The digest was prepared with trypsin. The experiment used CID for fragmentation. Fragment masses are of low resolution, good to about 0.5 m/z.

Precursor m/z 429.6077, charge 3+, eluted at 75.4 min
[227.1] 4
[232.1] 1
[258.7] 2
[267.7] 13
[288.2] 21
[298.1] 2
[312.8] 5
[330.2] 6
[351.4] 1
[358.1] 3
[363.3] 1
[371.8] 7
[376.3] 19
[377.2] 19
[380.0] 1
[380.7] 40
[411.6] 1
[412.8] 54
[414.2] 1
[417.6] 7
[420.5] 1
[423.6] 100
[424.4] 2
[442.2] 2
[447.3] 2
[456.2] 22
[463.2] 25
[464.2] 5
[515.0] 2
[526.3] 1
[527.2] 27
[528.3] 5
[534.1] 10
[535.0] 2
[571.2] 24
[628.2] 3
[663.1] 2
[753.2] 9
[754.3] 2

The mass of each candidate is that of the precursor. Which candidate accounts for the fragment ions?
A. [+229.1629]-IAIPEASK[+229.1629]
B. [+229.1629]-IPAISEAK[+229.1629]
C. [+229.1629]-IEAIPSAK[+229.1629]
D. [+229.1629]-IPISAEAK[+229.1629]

A: [+229.1629]-IAIPEASK[+229.1629]. Series b and y, matched ions: 10 for A, 4 for B, 5 for C and 3 for D.

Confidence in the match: 0.99
Labelled peaks:
| m/z | ion |
|---|---|
| 267.7 | y3^2 |
| 312.8 | b4^2 |
| 358.1 | y1-H2O |
| 371.8 | y5-H2O^2 |
| 376.3 | y1 |
| 380.7 | y5^2 |
| 412.8 | b6^2 |
| 423.6 | p-H2O^3 |
| 456.2 | b7^2 |
| 463.2 | y2 |
| 464.2 | y2 13C |
| 527.2 | b3 |
| 528.3 | b3 13C |
| 534.1 | y3 |
| 535.0 | y3 13C |
| 753.2 | b5 |
| 754.3 | b5 13C |